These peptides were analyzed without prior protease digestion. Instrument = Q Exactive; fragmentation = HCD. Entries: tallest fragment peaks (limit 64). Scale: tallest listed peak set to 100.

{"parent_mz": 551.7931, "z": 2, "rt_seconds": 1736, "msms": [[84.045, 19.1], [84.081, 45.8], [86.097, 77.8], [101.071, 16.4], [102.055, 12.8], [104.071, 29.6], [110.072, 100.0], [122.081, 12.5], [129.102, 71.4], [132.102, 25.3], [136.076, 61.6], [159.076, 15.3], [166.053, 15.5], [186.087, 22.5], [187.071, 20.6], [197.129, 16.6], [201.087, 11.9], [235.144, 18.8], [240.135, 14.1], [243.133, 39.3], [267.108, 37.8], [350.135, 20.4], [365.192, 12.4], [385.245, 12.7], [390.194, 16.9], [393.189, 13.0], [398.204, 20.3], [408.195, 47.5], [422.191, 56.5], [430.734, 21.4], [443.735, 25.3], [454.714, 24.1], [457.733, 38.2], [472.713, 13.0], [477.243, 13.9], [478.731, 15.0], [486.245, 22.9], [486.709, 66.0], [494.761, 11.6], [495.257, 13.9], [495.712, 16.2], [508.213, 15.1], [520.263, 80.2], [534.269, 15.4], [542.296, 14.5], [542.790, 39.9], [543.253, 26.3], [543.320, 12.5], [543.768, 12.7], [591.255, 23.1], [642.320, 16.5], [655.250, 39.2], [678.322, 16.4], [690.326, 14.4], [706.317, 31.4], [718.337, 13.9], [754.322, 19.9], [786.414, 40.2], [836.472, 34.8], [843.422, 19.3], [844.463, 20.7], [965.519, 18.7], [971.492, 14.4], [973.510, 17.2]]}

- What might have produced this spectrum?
  HEHRGTPVGL
Assignment confidence: 0.99
Other possibilities: nothing close

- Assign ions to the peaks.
  - H immonium, 110.072
- L/I immonium, 86.097
- b7++, 408.195
- precursor-H2O++, 542.790
- b8++, 457.733
- b2, 267.108
- y8, 836.472
- y1, 132.102
- b9++, 486.245
- E-H2O immonium, 84.045
- y9, 965.519
- b9, 971.492
- b9-H2O++, 477.243
- b6, 718.337
- E immonium, 102.055
- y4, 385.245
- y6, 543.320

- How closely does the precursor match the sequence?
  Theory gives m/z 551.7912; the error is then +3.4 ppm.

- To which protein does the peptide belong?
  U3 small nucleolar ribonucleoprotein protein IMP4 (IMP4, Q96G21), residues 140 to 149.